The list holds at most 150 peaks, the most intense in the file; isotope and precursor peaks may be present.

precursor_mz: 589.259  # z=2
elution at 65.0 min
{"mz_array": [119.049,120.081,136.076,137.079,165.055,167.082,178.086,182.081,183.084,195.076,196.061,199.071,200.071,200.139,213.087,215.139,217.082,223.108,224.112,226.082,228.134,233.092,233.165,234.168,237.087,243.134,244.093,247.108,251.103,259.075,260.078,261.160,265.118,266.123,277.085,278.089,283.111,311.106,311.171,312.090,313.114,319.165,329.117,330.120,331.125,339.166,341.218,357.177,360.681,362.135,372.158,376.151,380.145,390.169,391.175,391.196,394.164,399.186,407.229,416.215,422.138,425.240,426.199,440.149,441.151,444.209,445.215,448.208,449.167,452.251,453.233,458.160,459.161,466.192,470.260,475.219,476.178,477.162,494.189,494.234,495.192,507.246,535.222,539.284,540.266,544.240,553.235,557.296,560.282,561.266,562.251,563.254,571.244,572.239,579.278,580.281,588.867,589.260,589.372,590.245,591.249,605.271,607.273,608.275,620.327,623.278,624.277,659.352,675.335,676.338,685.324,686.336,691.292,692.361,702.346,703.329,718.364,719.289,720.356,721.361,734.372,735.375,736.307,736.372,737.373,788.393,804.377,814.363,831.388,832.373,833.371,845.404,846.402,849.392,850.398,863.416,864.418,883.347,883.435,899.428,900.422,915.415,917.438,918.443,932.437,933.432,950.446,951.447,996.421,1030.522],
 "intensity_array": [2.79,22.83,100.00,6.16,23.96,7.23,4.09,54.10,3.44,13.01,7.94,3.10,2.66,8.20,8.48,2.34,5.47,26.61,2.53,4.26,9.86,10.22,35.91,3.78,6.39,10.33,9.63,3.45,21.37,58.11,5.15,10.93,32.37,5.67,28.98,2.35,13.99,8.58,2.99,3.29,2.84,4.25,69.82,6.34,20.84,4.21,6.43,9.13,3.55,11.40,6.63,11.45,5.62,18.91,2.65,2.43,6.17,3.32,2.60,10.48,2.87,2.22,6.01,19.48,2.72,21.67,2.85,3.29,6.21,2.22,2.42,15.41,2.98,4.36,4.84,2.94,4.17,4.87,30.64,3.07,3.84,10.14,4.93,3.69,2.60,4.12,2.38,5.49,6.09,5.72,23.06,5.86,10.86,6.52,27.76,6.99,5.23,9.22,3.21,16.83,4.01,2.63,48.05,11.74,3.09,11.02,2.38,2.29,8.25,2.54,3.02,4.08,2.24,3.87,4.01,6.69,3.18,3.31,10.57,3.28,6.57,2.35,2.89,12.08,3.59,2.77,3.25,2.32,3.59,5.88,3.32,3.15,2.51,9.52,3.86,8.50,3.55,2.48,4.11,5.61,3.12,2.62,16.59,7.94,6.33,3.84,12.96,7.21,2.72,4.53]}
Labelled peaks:
182.081 y1
329.117 y2
458.160 y3
571.244 y4
251.103 b2
380.145 b3
494.189 b4
607.273 b5
720.356 b6
849.392 b7
265.118 y2-64
311.106 y2-18
394.164 y3-64
440.149 y3-18
507.246 y4-64
553.235 y4-18
620.327 y5-64
734.372 y6-64
863.416 y7-64
950.446 y8-64
233.092 b2-18
362.135 b3-18
476.178 b4-18
477.162 b4-17
702.346 b6-18
703.329 b6-17
831.388 b7-18
832.373 b7-17
932.437 b8-64
223.108 a2
466.192 a4
579.278 a5
692.361 a6
589.260 prec^2
313.114 internal-SEN-18
331.125 internal-SEN
339.166 internal-ENI-18
341.218 internal-NII
357.177 internal-ENI
372.158 internal-IEM(ox)-18
390.169 internal-IEM(ox)
444.209 internal-SENI
470.260 internal-ENII
136.076 imm. Y
137.079 imm. Y 13C
183.084 y1 13C
224.112 a2 13C
266.123 y2-64 13C
330.120 y2 13C
391.175 internal-IEM(ox) 13C
441.151 y3-18 13C
445.215 internal-SENI 13C
459.161 y3 13C
495.192 b4 13C
580.281 a5 13C
608.275 b5 13C
721.361 b6 13C
735.375 y6-64 13C
833.371 b7-17 13C
850.398 b7 13C
864.418 y7-64 13C
933.432 b8-64 13C
951.447 y8-64 13C
Best match: YSENIIEM(ox)Y (0.99)
Chemical formula: C52H76N10O19S | Calculated monoisotopic mass: 1176.5009 Da | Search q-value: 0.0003 | Protein: Myosin-10 (MYH10, P35580) | Measured neutral mass: 1176.503 Da

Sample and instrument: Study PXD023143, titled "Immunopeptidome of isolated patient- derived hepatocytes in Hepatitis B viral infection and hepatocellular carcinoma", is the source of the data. Origin (species): Homo sapiens. The peptides were analyzed without enzymatic digestion. Fragmentation by HCD; spectra measured on Orbitrap Fusion Lumos.